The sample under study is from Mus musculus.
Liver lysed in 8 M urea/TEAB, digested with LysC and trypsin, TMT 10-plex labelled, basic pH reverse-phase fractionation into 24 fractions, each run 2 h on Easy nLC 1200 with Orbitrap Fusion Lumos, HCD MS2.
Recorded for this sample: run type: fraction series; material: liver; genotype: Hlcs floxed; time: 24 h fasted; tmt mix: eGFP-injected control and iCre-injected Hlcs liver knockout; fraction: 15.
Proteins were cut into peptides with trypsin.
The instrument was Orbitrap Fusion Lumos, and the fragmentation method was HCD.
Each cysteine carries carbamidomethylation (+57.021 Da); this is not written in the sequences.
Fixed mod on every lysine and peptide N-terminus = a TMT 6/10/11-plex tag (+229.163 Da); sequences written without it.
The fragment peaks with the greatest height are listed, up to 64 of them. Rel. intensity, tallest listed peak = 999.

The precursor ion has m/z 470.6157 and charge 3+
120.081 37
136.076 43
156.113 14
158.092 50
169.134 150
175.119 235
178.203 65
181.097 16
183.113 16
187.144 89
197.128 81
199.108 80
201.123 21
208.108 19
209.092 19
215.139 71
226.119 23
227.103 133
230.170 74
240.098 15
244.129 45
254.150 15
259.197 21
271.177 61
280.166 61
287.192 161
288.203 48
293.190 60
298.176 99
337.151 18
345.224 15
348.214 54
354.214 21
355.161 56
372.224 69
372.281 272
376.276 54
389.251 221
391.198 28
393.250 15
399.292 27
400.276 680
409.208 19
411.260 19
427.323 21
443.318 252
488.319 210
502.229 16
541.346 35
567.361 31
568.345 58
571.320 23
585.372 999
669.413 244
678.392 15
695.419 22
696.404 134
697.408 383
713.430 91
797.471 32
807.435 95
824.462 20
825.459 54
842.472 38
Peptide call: GLAPEQPVTLR, probability 99%
Mods: only the fixed ones
Elemental formula: C60[13C]4H109N16[15N]O18
Matched intensity: 89%
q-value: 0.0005
Observed mass: 1408.825 Da
Peaks accounted for: y1-NH3 at 158.092; int PV-CO at 169.134; y1 at 175.119; int VT-H2O at 183.113; int TL-CO at 187.144; int PV at 197.128; int PE-CO at 199.108; int VT at 201.123; int PE-H2O at 209.092; int TL at 215.139; int QP at 226.119; int PE at 227.103; whole tag at 230.170; a1 at 259.197; y2-NH3 at 271.177; int PVT-H2O at 280.166; b1 at 287.192; y2 at 288.203; y5^2 at 293.190; int PVT at 298.176; int PEQ-H2O at 337.151; y6-H2O^2 at 348.214; int PEQ at 355.161; y3-NH3 at 372.224; a2 at 372.281; y3 at 389.251; b2 at 400.276; int PVTL at 411.260; a3 at 443.318; y4 at 488.319; y5-H2O at 567.361; y5-NH3 at 568.345; y5 at 585.372; a5 at 669.413; y6-H2O at 695.419; y6-NH3 at 696.404; b5 at 697.408; y6 at 713.430; a6 at 797.471; y7-H2O at 824.462; b6 at 825.459; y7 at 842.472